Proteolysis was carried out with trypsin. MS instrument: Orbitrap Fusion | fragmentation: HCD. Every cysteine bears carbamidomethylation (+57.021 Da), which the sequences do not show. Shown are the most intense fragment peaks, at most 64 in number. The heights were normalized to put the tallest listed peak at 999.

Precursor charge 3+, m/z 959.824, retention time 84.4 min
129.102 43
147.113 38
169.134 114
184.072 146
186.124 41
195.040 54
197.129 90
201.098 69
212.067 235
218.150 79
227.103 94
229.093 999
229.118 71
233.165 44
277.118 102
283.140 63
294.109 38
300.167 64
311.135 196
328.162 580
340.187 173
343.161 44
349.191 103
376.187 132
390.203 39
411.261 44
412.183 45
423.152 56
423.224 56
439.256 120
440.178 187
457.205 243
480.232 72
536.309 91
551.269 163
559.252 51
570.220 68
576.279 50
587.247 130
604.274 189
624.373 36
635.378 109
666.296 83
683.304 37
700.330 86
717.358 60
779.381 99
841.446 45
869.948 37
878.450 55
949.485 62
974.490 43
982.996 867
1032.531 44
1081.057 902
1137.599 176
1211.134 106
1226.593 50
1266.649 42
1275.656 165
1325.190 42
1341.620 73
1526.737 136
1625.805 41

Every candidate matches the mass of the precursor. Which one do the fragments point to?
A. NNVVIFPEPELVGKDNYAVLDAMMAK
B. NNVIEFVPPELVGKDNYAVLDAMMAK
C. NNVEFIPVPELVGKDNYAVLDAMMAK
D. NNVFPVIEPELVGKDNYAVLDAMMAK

Best fit: C
Ion types: b and y; matched: 19 for A, 21 for B, 26 for C and 19 for D.

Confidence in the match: very high, 99%
Labelled peaks: {"129.102": "y1-H2O", "147.113": "y1", "169.134": "int. PV-CO", "186.124": "int. GK", "197.129": "int. PV", "201.098": "a2", "212.067": "b2-NH3", "218.150": "y2", "227.103": "int. PE", "229.093": "b2", "229.118": "int. VE", "277.118": "int. EF", "300.167": "a3", "311.135": "b3-NH3", "328.162": "b3", "340.187": "int. PEL", "343.161": "int. NVE", "349.191": "y3", "376.187": "int. VEF", "390.203": "int. EFI", "423.224": "int. PVPE", "439.256": "int. VPEL", "440.178": "b4-NH3", "457.205": "b4", "480.232": "y4", "536.309": "int. PVPEL", "551.269": "y5", "576.279": "a5", "587.247": "b5-NH3", "604.274": "b5", "624.373": "int. PELVGK", "635.378": "int. PVPELV", "666.296": "y6", "700.330": "b6-NH3", "717.358": "b6", "779.381": "y7", "869.948": "y16^2", "878.450": "y8", "949.485": "y9", "974.490": "y18-NH3^2", "982.996": "y18^2", "1032.531": "y19^2", "1081.057": "y20^2", "1137.599": "y21^2", "1211.134": "y22^2", "1226.593": "y11", "1266.649": "y23-H2O^2", "1275.656": "y23^2", "1325.190": "y24^2", "1341.620": "y12", "1526.737": "y14", "1625.805": "y15"}